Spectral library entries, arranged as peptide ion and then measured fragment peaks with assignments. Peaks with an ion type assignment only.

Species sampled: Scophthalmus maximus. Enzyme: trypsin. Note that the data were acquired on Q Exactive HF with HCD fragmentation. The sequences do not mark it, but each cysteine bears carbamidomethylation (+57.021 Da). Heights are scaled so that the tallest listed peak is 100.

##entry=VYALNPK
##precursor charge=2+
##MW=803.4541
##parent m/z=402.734
mass|RelativeIntensity|Annotation
129.102|23.32|y1-H2O
130.086|8.79|y1-NH3
136.076|97.80|Imm-Y
147.113|16.99|y1
157.133|7.37|int(AL-CO)
184.108|1.91|int(NP-CO)
185.129|3.35|int(AL)
200.140|3.63|int(LN-CO)
207.113|3.47|int(YA-CO)
212.101|1.87|int(NP)
226.155|6.32|y2-H2O
228.134|4.87|int(LN)
235.110|7.62|int(YA)
235.144|77.44|a2
244.166|46.44|y2
263.138|14.59|b2
299.174|3.65|int(ALN)
341.183|6.90|y3-NH3
348.192|2.04|int(YAL)
353.201|2.35|y6++
358.209|18.82|y3
454.267|2.05|y4-NH3
462.236|4.04|int(YALN)
471.292|13.12|y4
542.330|100.00|y5
705.392|65.82|y6
How sure: almost certain

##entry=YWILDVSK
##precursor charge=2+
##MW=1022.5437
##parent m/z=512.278
mass|RelativeIntensity|Annotation
129.102|17.42|y1-H2O
136.076|92.33|Imm-Y
147.113|9.42|y1
159.092|16.24|Imm-W
234.146|9.78|y2
322.154|56.49|a2
333.214|17.11|y3
342.203|14.32|int(ILD)
350.149|34.50|b2
448.238|22.62|y4
561.326|33.30|y5
674.408|100.00|y6
860.479|22.41|y7
How sure: almost certain

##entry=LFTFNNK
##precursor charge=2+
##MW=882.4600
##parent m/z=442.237
mass|RelativeIntensity|Annotation
120.081|100.00|Imm-F
129.102|24.08|y1-H2O
130.086|7.24|y1-NH3
147.112|9.61|y1
221.129|1.57|int(FT-CO)
233.165|38.35|a2
249.124|3.13|int(FT)
261.158|9.07|b2
312.164|1.36|y5++
358.175|3.26|y3-NH3
375.200|5.25|y3
376.691|3.33|y6-H2O++
522.270|3.74|y4
605.299|1.58|b5-H2O
606.298|1.92|b5-NH3
623.314|34.11|b5
752.374|4.64|y6-H2O
770.387|11.65|y6
How sure: almost certain

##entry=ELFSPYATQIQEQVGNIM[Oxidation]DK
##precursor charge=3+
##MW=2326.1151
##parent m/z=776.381
mass|RelativeIntensity|Annotation
120.081|100.00|Imm-F
129.102|33.45|y1-H2O
130.087|6.80|y1-NH3
136.076|36.20|Imm-Y
147.114|18.28|y1
200.141|7.22|int(QV-CO)
207.114|11.37|int(FS-CO)
212.103|9.81|int(TQ-H2O)
215.139|45.88|a2
225.124|11.72|b2-H2O
228.135|10.07|int(QV)
230.116|17.61|int(TQ)
233.131|10.86|int(PY-CO)
235.108|10.42|int(FS)
242.152|19.06|int(QI)
243.134|28.38|b2
258.111|12.96|int(QE)
261.124|10.75|int(PY)
262.141|10.17|y2
332.163|11.35|int(FSP)
372.194|14.07|b3-H2O
390.205|11.67|b3
409.178|20.39|y3
433.209|6.72|int(PYAT)
459.231|16.86|b4-H2O
477.236|7.97|b4
522.266|9.75|y4
561.274|16.65|int(PYATQ)
580.284|9.88|y10-H2O++
580.776|9.17|y10-NH3++
629.330|21.70|y6-CH4SO
636.303|9.72|y5
693.323|84.29|y6
792.394|42.68|y7
808.401|17.40|b7
891.435|13.05|b8-H2O
903.441|15.15|y8-NH3
909.452|8.86|b8
917.457|14.58|y16-NH3++
920.461|22.25|y8
925.957|8.02|y16++
926.466|13.69|y16++ 13C
969.479|9.18|y17++
1019.500|13.91|b9-H2O
1020.476|7.67|b9-NH3
1037.506|18.35|b9
1049.497|42.41|y9
1132.571|8.03|b10-H2O
1150.588|11.24|b10
1160.535|14.33|y10-NH3
1177.553|31.93|y10
1290.653|17.64|y11
How sure: almost certain

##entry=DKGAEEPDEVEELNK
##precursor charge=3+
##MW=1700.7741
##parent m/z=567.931
mass|RelativeIntensity|Annotation
129.102|100.00|y1-H2O
130.086|28.14|y1-NH3
147.113|56.72|y1
226.119|9.86|b2-H2O
244.128|10.87|b2
261.155|17.23|y2
342.130|10.52|int(EPD)
374.240|7.89|y3
503.284|12.34|y4
536.769|19.36|y9++
562.256|8.89|precursor-NH3+++
614.321|8.93|y5-H2O
630.273|50.09|b6
632.324|43.34|y5
842.342|12.22|b8
860.438|13.63|y7
971.398|12.82|b9
975.465|11.51|y8
How sure: almost certain

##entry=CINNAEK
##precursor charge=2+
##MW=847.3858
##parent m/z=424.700
mass|RelativeIntensity|Annotation
129.102|17.09|y1-H2O
130.086|14.37|y1-NH3
133.043|25.32|a1
147.113|20.02|y1
246.127|100.00|a2
258.144|8.32|y2-H2O
274.122|10.06|b2
276.156|10.42|y2
300.130|8.12|int(NNA)
347.194|8.34|y3
360.170|1.96|a3
388.164|2.22|b3
415.693|13.11|precursor-H2O++
444.210|2.45|y4-NH3
461.236|11.15|y4
485.178|1.36|b4-NH3
502.208|2.58|b4
556.218|4.15|b5-NH3
557.270|2.21|y5-H2O
558.253|16.43|y5-NH3
573.248|3.96|b5
575.278|86.33|y5
671.337|1.46|y6-NH3
684.276|2.45|b6-H2O
685.269|2.01|b6-NH3
688.362|18.81|y6
How sure: almost certain